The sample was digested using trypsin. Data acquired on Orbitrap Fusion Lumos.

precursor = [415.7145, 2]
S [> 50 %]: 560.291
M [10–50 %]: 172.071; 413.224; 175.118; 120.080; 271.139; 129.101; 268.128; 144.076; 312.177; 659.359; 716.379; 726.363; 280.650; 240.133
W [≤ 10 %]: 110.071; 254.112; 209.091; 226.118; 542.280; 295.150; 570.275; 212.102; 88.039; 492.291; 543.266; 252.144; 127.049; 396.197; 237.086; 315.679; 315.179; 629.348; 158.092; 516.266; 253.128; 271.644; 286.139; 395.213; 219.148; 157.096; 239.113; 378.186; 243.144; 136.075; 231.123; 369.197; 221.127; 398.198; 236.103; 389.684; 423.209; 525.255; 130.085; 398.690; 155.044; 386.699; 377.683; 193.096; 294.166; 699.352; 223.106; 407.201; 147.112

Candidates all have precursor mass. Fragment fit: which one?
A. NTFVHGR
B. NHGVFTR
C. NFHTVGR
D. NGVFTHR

The answer is D, NGVFTHR.

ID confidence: confident
Annotation:
  175.12 y1
  312.18 y2
  413.22 y3
  560.29 y4
  280.65 y4(2+)
  659.36 y5
  716.38 y6
  172.07 b2
  271.14 b3
  158.09 y1-NH3
  294.17 y2-H2O
  295.15 y2-NH3
  395.21 y3-H2O
  396.20 y3-NH3
  542.28 y4-H2O
  543.27 y4-NH3
  271.64 y4-H2O(2+)
  699.35 y6-NH3
  155.04 b2-NH3
  253.13 b3-H2O
  254.11 b3-NH3
  144.08 a2
  243.14 a3
  407.20 precursor-NH3(2+)
  129.10 int(GV-CO)
  157.10 int(GV)
  239.11 int(TH)
  110.07 immonium H
  120.08 immonium F